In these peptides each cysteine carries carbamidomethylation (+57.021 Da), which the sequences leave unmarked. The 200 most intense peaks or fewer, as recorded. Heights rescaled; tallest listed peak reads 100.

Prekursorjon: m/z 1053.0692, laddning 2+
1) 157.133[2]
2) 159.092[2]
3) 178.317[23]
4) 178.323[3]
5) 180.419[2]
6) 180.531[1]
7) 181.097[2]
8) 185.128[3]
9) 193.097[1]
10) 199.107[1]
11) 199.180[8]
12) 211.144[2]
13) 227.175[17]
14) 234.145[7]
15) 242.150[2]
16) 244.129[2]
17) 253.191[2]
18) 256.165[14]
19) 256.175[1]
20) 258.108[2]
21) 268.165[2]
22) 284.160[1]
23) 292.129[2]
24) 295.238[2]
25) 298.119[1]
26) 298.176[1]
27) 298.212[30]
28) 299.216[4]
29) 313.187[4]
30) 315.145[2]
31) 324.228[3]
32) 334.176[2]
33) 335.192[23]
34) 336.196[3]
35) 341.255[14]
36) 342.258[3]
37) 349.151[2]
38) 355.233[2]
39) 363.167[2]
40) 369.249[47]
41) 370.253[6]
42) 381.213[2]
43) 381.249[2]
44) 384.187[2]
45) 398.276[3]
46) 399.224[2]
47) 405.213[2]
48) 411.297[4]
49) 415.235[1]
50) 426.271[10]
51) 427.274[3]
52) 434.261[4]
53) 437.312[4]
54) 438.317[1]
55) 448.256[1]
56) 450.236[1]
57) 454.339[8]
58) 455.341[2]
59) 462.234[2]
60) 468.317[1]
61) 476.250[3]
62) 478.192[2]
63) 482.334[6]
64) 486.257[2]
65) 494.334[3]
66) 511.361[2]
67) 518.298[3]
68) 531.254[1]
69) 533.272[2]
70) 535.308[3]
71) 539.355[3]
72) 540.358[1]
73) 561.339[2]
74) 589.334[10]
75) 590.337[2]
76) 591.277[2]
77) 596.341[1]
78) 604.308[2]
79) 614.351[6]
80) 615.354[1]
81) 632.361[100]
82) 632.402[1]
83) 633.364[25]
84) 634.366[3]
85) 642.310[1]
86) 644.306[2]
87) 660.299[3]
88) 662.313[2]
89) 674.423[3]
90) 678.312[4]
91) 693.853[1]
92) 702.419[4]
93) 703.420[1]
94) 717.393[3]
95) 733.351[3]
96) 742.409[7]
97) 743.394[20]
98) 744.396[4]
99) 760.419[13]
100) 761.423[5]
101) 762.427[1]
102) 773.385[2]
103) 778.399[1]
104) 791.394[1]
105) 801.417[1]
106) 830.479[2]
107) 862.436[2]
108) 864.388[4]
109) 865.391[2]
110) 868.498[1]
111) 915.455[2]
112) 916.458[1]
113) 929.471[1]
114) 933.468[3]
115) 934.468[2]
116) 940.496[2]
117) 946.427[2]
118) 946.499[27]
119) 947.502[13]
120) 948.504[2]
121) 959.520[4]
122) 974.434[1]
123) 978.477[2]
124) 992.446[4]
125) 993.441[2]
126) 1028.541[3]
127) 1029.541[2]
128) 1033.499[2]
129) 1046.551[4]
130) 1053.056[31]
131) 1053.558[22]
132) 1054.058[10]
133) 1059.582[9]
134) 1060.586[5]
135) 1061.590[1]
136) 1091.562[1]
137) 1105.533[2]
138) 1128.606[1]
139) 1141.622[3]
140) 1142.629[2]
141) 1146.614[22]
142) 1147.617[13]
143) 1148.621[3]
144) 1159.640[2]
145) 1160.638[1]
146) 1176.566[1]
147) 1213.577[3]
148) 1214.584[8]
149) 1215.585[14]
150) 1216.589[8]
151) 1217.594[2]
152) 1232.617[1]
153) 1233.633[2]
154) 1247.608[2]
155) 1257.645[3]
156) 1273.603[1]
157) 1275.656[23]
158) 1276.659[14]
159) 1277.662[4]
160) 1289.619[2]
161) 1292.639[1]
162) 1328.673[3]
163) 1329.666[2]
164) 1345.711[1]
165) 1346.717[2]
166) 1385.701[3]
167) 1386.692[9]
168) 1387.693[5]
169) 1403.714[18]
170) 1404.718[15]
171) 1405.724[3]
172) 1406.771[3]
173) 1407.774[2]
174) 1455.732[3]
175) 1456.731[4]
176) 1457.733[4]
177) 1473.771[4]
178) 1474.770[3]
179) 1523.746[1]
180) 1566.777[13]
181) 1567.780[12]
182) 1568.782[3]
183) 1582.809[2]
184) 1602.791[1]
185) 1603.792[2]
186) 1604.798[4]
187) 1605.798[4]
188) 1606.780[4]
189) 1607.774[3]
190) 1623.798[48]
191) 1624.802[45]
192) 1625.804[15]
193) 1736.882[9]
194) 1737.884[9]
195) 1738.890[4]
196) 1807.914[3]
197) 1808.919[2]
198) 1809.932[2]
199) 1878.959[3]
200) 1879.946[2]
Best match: LLAAIGYQESLWQPTVTSK, 99%
Modifications: none | Monoisotopic mass: 2104.1205 Da | Intensity explained: 72% | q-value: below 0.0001 | Neutral mass: 2104.124 Da | Order not shown by the fragments: S18-K19
Fragment assignments:
m/z 632.361: y6+
m/z 1623.798: y14+
m/z 369.249: b4+
m/z 1624.802: y14+ isotope
m/z 298.212: b3+
m/z 946.499: y8+
m/z 633.364: y6+ isotope
m/z 335.192: y3+
m/z 1275.656: y11+
m/z 1146.614: y10+
m/z 743.394: y7-NH3+
m/z 1403.714: y12+
m/z 227.175: b2+
m/z 1625.804: y14+ 2nd isotope
m/z 1404.718: y12+ isotope
m/z 256.165: int. LAA
m/z 1276.659: y11+ isotope
m/z 341.255: a4+
m/z 947.502: y8+ isotope
m/z 760.419: y7+
m/z 1566.777: y13+
m/z 1147.617: y10+ isotope
m/z 1567.780: y13+ isotope
m/z 1059.582: y9+
m/z 1386.692: y12-NH3+
m/z 1736.882: y15+
m/z 1737.884: y15+ isotope
m/z 199.180: a2+
m/z 454.339: a5+
m/z 234.145: y2+
m/z 742.409: y7-H2O+
m/z 482.334: b5+
m/z 614.351: y6-H2O+
m/z 370.253: b4+ isotope
m/z 761.423: y7+ isotope
m/z 1387.693: y12-NH3+ isotope
m/z 1060.586: y9+ isotope
m/z 744.396: y7-NH3+ isotope
m/z 1606.780: y14-NH3+
m/z 299.216: b3+ isotope
m/z 434.261: y4+
m/z 1277.662: y11+ 2nd isotope
m/z 959.520: b9+
m/z 1738.890: y15+ 2nd isotope
m/z 1473.771: b13+
m/z 702.419: b7+
m/z 313.187: int. AAIG
m/z 1046.551: b10+
m/z 1028.541: b10-H2O+
m/z 1405.724: y12+ 2nd isotope
m/z 1257.645: y11-H2O+
m/z 539.355: b6+
m/z 1568.782: y13+ 2nd isotope
m/z 336.196: y3+ isotope
m/z 1385.701: y12-H2O+
m/z 1878.959: y17+
m/z 1807.914: y16+
m/z 535.308: y5+
m/z 1607.774: y14-NH3+ isotope
m/z 674.423: a7+
m/z 634.366: y6+ 2nd isotope
m/z 1474.770: b13+ isotope
m/z 342.258: a4+ isotope
m/z 1148.621: y10+ 2nd isotope
m/z 1141.622: b11-H2O+
m/z 185.128: int. LA
m/z 405.213: int. AIGY
m/z 258.108: int. QE
m/z 315.145: int. WQ
m/z 830.479: b8+
m/z 399.224: int. PTVT
m/z 292.129: int. YQ
m/z 1346.717: b12+ isotope
m/z 1808.919: y16+ isotope
m/z 349.151: int. GYQ
m/z 1029.541: b10-H2O+ isotope
m/z 159.092: imm W
m/z 455.341: a5+ isotope
m/z 1142.629: b11-H2O+ isotope
m/z 948.504: y8+ 2nd isotope
m/z 334.176: int. IGY
m/z 157.133: int. LA-CO
m/z 486.257: int. PTVTS
m/z 511.361: a6+
m/z 181.097: int. PT-H2O
m/z 478.192: int. GYQE
m/z 242.150: int. AIG
m/z 462.234: int. IGYQ
m/z 1809.932: y16+ 2nd isotope
m/z 1159.640: b11+
m/z 615.354: y6-H2O+ isotope
m/z 1345.711: b12+
m/z 298.176: int. PTV
m/z 199.107: int. PT
m/z 1128.606: y10-H2O+
m/z 1061.590: y9+ 2nd isotope
m/z 703.420: b7+ isotope
m/z 693.853: y12-NH3++
m/z 540.358: b6+ isotope
m/z 1160.638: b11+ isotope
m/z 762.427: y7+ 2nd isotope
m/z 929.471: y8-NH3+

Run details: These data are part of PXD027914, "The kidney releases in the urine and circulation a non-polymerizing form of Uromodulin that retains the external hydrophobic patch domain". Sample details: organism: Homo sapiens; method: Orbitrap Fusion Lumos, trypsin digest, EThcD. Digestion enzyme: trypsin. Fragmentation was carried out by HCD.